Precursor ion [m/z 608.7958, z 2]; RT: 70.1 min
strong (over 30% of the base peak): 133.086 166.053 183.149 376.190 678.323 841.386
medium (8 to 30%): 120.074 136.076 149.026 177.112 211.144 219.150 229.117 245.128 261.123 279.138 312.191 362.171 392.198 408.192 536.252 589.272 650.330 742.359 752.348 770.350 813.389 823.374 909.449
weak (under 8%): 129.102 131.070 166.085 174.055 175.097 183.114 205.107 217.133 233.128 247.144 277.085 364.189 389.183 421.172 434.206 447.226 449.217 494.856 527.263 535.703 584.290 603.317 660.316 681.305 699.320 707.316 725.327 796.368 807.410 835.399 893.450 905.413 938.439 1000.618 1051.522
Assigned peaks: {"y1": 166.053, "y2": 279.138, "y3": 376.190, "y4": 447.226, "b2": 261.123, "b3": 408.192, "b6": 699.320, "b7": 770.350, "b8": 841.386, "b9": 938.439, "b10": 1051.522, "y3-CH4SO": 312.191, "b6-H2O": 681.305, "b8-H2O": 823.374, "a2": 233.128, "a7": 742.359, "a8": 813.389, "int PI-CO": 183.149, "int PI": 211.144, "int PF-CO": 217.133, "int PF": 245.128, "int PFF": 392.198, "int PFFG": 449.217, "int PFFGS": 536.252, "imm. Y": 136.076}
Possible sequences:
1. YPFFGSAAPIM[Oxidation] [high, 99%]
PTMs: oxidation on M11
Formula: C59H81N11O15S
Calculated monoisotopic mass: 1215.5634 Da
Precursor mass error: +11.2 ppm
Protein's organism: Homo sapiens
Precursor neutral mass: 1215.577 Da
Residues the ladder does not order: Y1-P2, F4-S6

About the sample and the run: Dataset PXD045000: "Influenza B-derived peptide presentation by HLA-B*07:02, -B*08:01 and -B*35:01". Sample origin: Homo sapiens. Experimental condition: strain: C1R.B*35:01; material: B-lymphoblastoid cells; genotype: transfected with HLA-B*35:01; treatment: uninfected; extract: HLA class I peptides immunopurified with W6/32 antibody; fraction: pool 8. Note that the peptides were measured with no protease digestion. Mass spectrometer: Q Exactive.